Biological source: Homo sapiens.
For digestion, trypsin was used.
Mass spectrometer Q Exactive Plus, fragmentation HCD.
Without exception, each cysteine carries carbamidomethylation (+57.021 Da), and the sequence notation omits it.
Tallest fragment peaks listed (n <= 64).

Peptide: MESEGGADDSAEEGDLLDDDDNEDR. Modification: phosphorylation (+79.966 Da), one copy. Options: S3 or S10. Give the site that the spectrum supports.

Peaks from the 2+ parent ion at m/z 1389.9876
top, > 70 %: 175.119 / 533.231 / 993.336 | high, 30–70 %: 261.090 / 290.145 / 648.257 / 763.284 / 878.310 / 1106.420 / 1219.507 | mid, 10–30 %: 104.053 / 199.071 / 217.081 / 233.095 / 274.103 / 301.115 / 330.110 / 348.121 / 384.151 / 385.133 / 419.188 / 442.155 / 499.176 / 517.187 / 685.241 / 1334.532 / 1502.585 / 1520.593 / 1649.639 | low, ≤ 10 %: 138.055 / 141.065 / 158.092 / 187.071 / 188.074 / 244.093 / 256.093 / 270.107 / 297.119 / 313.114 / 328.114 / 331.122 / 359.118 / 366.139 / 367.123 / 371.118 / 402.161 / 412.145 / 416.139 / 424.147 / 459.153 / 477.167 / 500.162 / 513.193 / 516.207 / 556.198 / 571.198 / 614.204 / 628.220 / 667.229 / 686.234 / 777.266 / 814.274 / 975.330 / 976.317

Supporting ion data: b(3) at 348.121, b(4) at 477.167 and b(8) at 777.266. Fit: S10, not S3. Answer: S10 (MESEGGADDS(+79.97)AEEGDLLDDDDNEDR).

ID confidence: 99%
Assigned peaks: imm M 104.053; y(1)-NH3 158.092; y(1) 175.119; EG internal 187.071; ES-H2O internal 199.071; ES internal 217.081; a(2) 233.095; NE internal 244.093; SEG-H2O internal 256.093; b(2) 261.090; SEG internal 274.103; y(2) 290.145; GGAD internal 301.115; b(3)-H2O 330.110; SEGG internal 331.122; b(3) 348.121; DNE internal 359.118; y(3)-NH3 402.161; y(3) 419.188; b(4)-H2O 459.153; b(4) 477.167; y(4)-NH3 516.207; y(4) 533.231; y(5) 648.257; y(6) 763.284; b(8) 777.266; y(7) 878.310; y(8)-H2O 975.330; y(8)-NH3 976.317; y(8) 993.336; y(9) 1106.420; y(10) 1219.507; y(11) 1334.532; y(13)-H2O 1502.585; y(13) 1520.593; y(14) 1649.639